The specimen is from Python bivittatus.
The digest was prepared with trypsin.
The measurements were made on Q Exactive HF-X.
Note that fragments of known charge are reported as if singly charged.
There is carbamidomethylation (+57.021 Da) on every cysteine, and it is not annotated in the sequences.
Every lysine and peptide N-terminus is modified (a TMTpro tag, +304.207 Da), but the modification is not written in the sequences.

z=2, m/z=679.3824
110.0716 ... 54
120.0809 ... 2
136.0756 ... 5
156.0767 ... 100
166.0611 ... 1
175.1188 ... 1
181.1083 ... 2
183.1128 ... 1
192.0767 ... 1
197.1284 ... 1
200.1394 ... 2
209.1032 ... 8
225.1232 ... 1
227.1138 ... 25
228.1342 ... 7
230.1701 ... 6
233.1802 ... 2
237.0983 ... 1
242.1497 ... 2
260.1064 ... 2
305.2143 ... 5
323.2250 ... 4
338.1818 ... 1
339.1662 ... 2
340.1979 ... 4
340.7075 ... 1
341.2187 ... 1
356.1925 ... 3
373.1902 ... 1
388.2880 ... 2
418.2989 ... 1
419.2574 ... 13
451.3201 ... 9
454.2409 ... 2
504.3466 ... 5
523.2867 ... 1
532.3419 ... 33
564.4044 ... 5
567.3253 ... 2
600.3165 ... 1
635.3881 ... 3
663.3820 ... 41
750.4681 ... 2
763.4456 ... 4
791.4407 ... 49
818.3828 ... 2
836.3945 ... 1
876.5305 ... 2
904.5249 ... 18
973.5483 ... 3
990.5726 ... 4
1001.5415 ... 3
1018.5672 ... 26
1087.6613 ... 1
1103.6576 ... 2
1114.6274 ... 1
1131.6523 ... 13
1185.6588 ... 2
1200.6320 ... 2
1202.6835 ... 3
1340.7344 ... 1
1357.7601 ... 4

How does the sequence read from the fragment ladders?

The neutral mass is 1356.750 Da for the 2+ precursor at m/z 679.3824.

y-ion series, C-terminus onward, starting at 19.018 (water plus a proton):
y1 156.0767: +137.0589 = H
y2 227.1138: +71.0371 = A
y3 340.1979: +113.0841 = L/I
y4 454.2409: +114.0430 = N
y5 567.3253: +113.0844 = L/I
Step from the final y ion to the whole peptide (MH+): 790.43 = unidentified residues

b ladder, read from the N-terminal end, beginning with a proton (1.007):
b1 419.2574: +418.2501 = N with the terminal +304.21
b2 532.3419: +113.0845 = L/I
b3 663.3820: +131.0401 = M
b4 791.4407: +128.0587 = Q
b5 904.5249: +113.0842 = L/I
b6 1018.5672: +114.0423 = N
b7 1131.6523: +113.0851 = L/I
b8 1202.6835: +71.0312 = A
The gap from the last b ion to the whole peptide (MH+, less water) is 137.06, which corresponds to H

The peptide in the match is NLMQLNLAH, at 1356.751 Da by calculation. Telling L from I takes more than these masses.

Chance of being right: 99%
Annotated peaks: Imm-H = 110.0716, y1 = 156.0767, internal-LN-CO = 200.1394, y2-H2O = 209.1032, y2 = 227.1138, internal-LN = 228.1342, internal-QL = 242.1497, internal-MQ = 260.1064, tag ion = 305.2143, y3 = 340.1979, internal-LNL = 341.2187, internal-QLN = 356.1925, internal-LMQ = 373.1902, b1 = 419.2574, y4 = 454.2409, a2 = 504.3466, b2 = 532.3419, y5 = 567.3253, a3 = 635.3881, b3 = 663.3820, a4 = 763.4456, b4 = 791.4407, a5 = 876.5305, b5 = 904.5249, a6 = 990.5726, b6-NH3 = 1001.5415, b6 = 1018.5672, a7 = 1103.6576, b7-NH3 = 1114.6274, b7 = 1131.6523, b8-NH3 = 1185.6588, b8 = 1202.6835, parent = 1357.7601